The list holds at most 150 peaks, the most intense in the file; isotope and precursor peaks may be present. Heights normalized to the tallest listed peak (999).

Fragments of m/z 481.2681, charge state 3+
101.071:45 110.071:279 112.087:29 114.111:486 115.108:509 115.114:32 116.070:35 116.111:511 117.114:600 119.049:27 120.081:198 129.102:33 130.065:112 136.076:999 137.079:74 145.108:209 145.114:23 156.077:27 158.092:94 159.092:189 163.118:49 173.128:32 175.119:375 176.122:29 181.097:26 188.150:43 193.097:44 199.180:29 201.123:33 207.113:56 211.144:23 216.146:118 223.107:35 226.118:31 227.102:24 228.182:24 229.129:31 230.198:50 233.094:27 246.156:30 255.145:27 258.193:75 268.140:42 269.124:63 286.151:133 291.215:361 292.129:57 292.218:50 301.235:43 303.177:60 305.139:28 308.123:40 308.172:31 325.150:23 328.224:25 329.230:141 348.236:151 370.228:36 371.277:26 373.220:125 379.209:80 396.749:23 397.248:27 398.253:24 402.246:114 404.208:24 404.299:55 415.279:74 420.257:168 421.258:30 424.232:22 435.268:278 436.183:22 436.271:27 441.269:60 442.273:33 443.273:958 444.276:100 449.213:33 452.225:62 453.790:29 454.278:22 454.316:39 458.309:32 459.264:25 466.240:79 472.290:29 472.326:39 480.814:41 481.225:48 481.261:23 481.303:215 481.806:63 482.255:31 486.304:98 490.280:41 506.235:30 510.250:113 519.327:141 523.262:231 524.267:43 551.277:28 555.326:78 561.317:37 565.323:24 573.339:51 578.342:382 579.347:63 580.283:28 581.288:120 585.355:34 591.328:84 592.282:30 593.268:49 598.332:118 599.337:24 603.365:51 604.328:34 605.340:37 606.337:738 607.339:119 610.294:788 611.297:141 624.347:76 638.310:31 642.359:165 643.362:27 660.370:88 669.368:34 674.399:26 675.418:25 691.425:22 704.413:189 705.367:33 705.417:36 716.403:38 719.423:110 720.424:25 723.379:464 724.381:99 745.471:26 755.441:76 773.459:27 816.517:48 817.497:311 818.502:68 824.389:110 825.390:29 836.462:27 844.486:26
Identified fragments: y1 +R 175.12, y2 +Q 303.18, y3 +Y 466.24, y4 +G 523.26, y5 +S 610.29, y6 +I 723.38, y7 +L 836.46, b1 +(itraq4)-A 216.15, b2 +I 329.23, b3 +N 443.27, b4 +Y 606.34, b5 +L 719.42, y1-NH3 158.09, y2-NH3 286.15, y3-NH3 449.21, y4-NH3 506.24, y5-H2O 592.28, y5-NH3 593.27, y6-H2O 705.37, a1 188.15, a2 301.24, a3 415.28, a4 578.34, a5 691.43, int IS-CO 173.13, int IS 201.12, int YQ 292.13, int SGY 308.12, int SGYQ 436.18, imm. Q 101.07, imm. R-NH3 112.09, imm. Y 136.08, intact tag 145.11, tag reporter 114.11, tag reporter 115.11, tag reporter 115.11, tag reporter 116.11, tag reporter 117.11, imm. Y M+1 137.08, y1 M+1 176.12, b3 M+1 444.28, y4 M+1 524.27, a4 M+1 579.35, b4 M+1 607.34, y5 M+1 611.30, b5 M+1 720.42, y6 M+1 724.38
Suggested sequence: (itraq4)-AINYLISGYQR
ID confidence: 0.99
PTMs: an iTRAQ 4-plex tag on the N-terminus | Formula: C63[13C]3H104N17[15N]O18 | Monoisotopic mass: 1440.7847 Da | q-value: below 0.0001 | Protein match: Pregnancy zone protein (Pzp, Q61838) | Position in protein: 1016-1026 | Neutral mass: 1440.782 Da | Stretches of unproven order: none

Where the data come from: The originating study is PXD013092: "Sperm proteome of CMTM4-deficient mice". In terms of species, the sample is from Mus musculus. Sample conditions: material: sperm; itraq mix: Cmtm4 knockout and wild type. The protease used was trypsin. The experiment used Q Exactive as its mass spectrometer.